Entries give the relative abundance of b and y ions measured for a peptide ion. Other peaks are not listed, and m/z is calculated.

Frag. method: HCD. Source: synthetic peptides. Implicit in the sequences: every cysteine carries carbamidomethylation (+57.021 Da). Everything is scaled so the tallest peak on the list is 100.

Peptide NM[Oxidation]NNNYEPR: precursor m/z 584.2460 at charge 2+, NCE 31
{175.119, 8} [y1]
{262.086, 29} [b2]
{272.172, 100} [y2]
{376.129, 5} [b3]
{401.214, 25} [y3]
{490.171, 4} [b4]
{527.225, 9} [y8(2+)]
{564.278, 22} [y4]
{604.214, 2} [b5]
{678.321, 21} [y5]
{767.278, 1} [b6]
{792.363, 21} [y6]
{906.406, 59} [y7]

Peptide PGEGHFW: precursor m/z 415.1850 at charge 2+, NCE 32
{155.081, 16} [b2]
{205.097, 53} [y1]
{239.606, 32} [b5(2+)]
{284.124, 7} [b3]
{313.140, 2} [b6(2+)]
{341.146, 15} [b4]
{352.166, 28} [y2]
{478.204, 100} [b5]
{489.224, 13} [y3]
{546.246, 18} [y4]
{625.273, 11} [b6]
{675.289, 5} [y5]
{732.310, 38} [y6]

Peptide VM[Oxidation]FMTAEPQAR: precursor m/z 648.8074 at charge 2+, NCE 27
{175.119, 4} [y1]
{247.111, 48} [b2]
{394.180, 30} [b3]
{471.267, 32} [y4]
{525.220, 4} [b4]
{599.273, 5} [y10(2+)]
{600.310, 13} [y5]
{671.347, 26} [y6]
{772.395, 51} [y7]
{826.347, 2} [b7]
{903.435, 35} [y8]
{1050.504, 100} [y9]

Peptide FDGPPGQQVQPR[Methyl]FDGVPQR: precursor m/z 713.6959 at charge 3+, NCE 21
{263.103, 5} [b2]
{320.124, 4} [b3]
{417.177, 7} [b4]
{514.230, 2} [b5]
{543.296, 23} [y9(2+)]
{607.325, 100} [y10(2+)]
{656.860, 11} [y11(2+)]
{699.310, 7} [b7]
{720.889, 29} [y12(2+)]
{784.918, 9} [y13(2+)]
{792.384, 4} [b14(2+)]
{813.429, 18} [y14(2+)]
{827.368, 2} [b8]
{861.955, 84} [y15(2+)]
{910.482, 11} [y16(2+)]
{926.437, 4} [b9]
{938.992, 21} [y17(2+)]
{996.506, 2} [y18(2+)]
{1054.495, 5} [b10]

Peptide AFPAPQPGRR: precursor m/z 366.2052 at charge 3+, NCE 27
{175.119, 6} [y1]
{219.113, 7} [b2]
{243.151, 3} [y4(2+)]
{307.180, 2} [y5(2+)]
{355.706, 90} [y6(2+)]
{391.225, 30} [y7(2+)]
{439.751, 100} [y8(2+)]
{485.294, 14} [y4]
{710.406, 4} [y6]

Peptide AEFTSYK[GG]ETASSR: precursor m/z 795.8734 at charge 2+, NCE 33
{175.119, 17} [y1]
{201.087, 50} [b2]
{262.151, 6} [y2]
{348.155, 20} [b3]
{349.183, 18} [y3]
{420.220, 18} [y4]
{446.728, 8} [y7(2+)]
{449.203, 9} [b4]
{471.222, 1} [b7(2+)]
{521.268, 38} [y5]
{528.259, 16} [y8(2+)]
{536.235, 4} [b5]
{571.775, 13} [y9(2+)]
{622.299, 16} [y10(2+)]
{650.310, 66} [y6]
{695.833, 14} [y11(2+)]
{892.448, 73} [y7]
{941.436, 4} [b7]
{1055.512, 61} [y8]
{1070.479, 2} [b8]
{1142.544, 100} [y9]
{1243.591, 48} [y10]
{1390.660, 21} [y11]